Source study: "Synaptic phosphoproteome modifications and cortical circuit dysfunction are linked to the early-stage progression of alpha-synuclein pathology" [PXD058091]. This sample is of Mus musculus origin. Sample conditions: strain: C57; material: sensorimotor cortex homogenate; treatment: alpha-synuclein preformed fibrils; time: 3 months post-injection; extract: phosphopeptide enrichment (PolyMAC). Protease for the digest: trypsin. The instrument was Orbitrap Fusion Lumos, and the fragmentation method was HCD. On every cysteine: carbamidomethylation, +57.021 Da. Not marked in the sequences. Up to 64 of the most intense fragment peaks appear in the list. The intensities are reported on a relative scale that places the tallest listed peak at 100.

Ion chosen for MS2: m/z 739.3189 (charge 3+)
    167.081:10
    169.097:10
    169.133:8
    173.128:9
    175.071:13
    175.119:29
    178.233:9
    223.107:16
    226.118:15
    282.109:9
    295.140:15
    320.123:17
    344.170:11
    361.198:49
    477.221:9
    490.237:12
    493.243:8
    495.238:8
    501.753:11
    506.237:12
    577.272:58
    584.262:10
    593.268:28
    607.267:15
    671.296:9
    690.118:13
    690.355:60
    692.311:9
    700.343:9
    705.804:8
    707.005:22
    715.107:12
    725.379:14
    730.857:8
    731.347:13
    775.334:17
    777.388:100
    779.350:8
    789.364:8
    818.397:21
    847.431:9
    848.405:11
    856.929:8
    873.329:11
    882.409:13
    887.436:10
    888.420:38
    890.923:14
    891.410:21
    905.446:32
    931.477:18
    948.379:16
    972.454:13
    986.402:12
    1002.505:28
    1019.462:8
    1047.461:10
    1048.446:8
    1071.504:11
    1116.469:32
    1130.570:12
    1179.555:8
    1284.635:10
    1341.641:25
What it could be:
1) SSYSSQHGGGVS[Phospho]PQSLSEWR, probability 0.99
Modified residues: phosphorylation on S12
Chemical formula: C90H135N28O36P
Calculated mass: 2214.9331 Da
Intensity explained: 57%
Bond coverage: 10 of 19
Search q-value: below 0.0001
Neutral mass: 2214.935 Da
Order not fixed by the main ion series: Y3-G10, V11-S12
Fragment annotation: b2 at 175.071 | y1 at 175.119 | int(PQ) at 226.118 | b3-H2O at 320.123 | y2-NH3 at 344.170 | y2 at 361.198 | y3 at 490.237 | y8-NH3++ at 493.243 | y8++ at 501.753 | y4 at 577.272 | b13-H3PO4++ at 607.267 | b14-H3PO4++ at 671.296 | y5 at 690.355 | y6 at 777.388 | y7-H2O at 887.436 | y7-NH3 at 888.420 | y17-H3PO4++ at 890.923 | y7 at 905.446 | b10 at 948.379 | y18-H3PO4++ at 972.454 | y8 at 1002.505 | b12-H3PO4 at 1116.469 | y12-H3PO4 at 1284.635 | y13-H3PO4 at 1341.641